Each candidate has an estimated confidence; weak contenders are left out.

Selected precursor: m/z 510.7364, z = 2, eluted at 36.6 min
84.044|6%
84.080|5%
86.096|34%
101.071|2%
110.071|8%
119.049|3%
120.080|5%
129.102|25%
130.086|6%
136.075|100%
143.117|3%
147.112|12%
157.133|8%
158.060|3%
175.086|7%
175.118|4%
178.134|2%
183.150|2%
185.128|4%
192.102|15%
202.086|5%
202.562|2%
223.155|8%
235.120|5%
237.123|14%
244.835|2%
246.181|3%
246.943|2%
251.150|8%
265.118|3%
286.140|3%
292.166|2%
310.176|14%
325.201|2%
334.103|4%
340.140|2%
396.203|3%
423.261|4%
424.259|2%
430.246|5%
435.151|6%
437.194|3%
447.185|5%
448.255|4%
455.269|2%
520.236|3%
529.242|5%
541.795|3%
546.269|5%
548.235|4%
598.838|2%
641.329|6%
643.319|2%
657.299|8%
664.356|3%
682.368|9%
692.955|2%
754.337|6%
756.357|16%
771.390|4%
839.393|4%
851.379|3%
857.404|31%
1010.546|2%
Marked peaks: [(84.08, "K-NH3 immonium"), (86.10, "L/I immonium"), (129.10, "y1-H2O"), (130.09, "y1-NH3"), (136.08, "Y immonium"), (147.11, "y1"), (237.12, "a2"), (265.12, "b2"), (292.17, "y2-H2O"), (310.18, "y2"), (334.10, "internal-DW[Dioxidation]"), (423.26, "y3"), (435.15, "internal-TDW[Dioxidation]"), (447.19, "internal-DW[Dioxidation]L"), (548.24, "internal-TDW[Dioxidation]L"), (641.33, "y4"), (756.36, "y5"), (839.39, "y6-H2O"), (857.40, "y6")]
Ranked matches:
* YTDW[Dioxidation]LYK: high
Modifications: dioxidation on W4; Formula: C49H65N9O15; Error: -1.7 ppm; Share of listed intensity explained: 61%; Backbone bonds with an ion: 6 of 6; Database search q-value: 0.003; Neutral mass: 1019.458 Da

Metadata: The material is from Prevotella intermedia ATCC 25611 = DSM 20706. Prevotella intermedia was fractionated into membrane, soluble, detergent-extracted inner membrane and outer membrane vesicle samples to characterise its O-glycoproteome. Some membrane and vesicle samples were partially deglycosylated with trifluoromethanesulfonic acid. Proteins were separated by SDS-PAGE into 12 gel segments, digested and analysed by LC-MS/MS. Recorded for this sample: strain: ATCC 25611. For digestion, trypsin was used. Instrument = Orbitrap Fusion Lumos.